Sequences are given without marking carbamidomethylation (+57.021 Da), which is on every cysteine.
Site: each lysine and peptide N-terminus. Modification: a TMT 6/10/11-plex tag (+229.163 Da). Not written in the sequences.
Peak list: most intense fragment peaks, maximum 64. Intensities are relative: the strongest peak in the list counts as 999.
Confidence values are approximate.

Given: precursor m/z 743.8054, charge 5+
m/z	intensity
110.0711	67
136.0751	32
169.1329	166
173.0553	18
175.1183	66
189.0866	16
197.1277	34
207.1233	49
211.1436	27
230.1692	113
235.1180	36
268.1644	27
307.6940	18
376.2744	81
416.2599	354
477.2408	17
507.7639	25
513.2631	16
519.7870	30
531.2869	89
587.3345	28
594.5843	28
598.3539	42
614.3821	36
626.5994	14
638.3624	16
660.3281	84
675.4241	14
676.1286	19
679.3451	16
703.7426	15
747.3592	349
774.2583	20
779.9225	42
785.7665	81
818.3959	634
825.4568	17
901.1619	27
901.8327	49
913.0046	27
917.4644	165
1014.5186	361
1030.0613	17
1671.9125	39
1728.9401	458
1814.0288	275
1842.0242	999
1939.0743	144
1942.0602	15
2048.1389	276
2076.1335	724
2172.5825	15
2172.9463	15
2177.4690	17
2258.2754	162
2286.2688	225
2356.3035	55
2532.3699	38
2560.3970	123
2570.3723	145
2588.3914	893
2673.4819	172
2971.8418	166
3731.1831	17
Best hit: RLDSCGKPGELGLPHPLSTGGLPVASEDGALR
Probability: 0.99
Runners-up: none
Explained intensity: 88%
Bond coverage: 19 of 31
Order not shown by the fragments: R1-D3, S4-K7, P8-E10, P16-L17, S18-T19, G29-L31
Assignments: 175.1183 y1 | 416.2599 y4 | 531.2869 y5 | 660.3281 y6 | 747.3592 y7 | 818.3959 y8 | 917.4644 y9 | 1014.5186 y10 | 507.7639 y10++ | 614.3821 b3 | 307.6940 b3++ | 638.3624 b7++ | 779.9225 b10++ | 1671.9125 b11 | 1728.9401 b12 | 1842.0242 b13 | 1939.0743 b14 | 2076.1335 b15 | 2286.2688 b17 | 825.4568 b19+++ | 2588.3914 b21 | 901.1619 b22+++ | 913.0046 b13-NH3++ | 1030.0613 b15-NH3++ | 2570.3723 b21-H2O | 1814.0288 a13 | 2048.1389 a15 | 2258.2754 a17 | 2560.3970 a21 | 169.1329 internal-PV-CO | 173.0553 internal-DG | 189.0866 internal-ST | 197.1277 internal-PV | 207.1233 internal-PH-CO | 211.1436 internal-LP | 235.1180 internal-PH | 268.1644 internal-GLP | 513.2631 internal-PLSTGG | 110.0711 Imm-H | 230.1692 tag ion

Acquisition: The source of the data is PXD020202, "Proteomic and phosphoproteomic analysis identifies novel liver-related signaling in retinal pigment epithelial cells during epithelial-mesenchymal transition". Derived from Homo sapiens. Sample conditions: strain: hiPSC-derived retinal pigment epithelium (from IMR-90 fibroblast iPSCs); material: cells. The digestion used trypsin. Measurements were performed with Q Exactive as the instrument. The software merged each recognised isotope cluster into one peak at charge 1.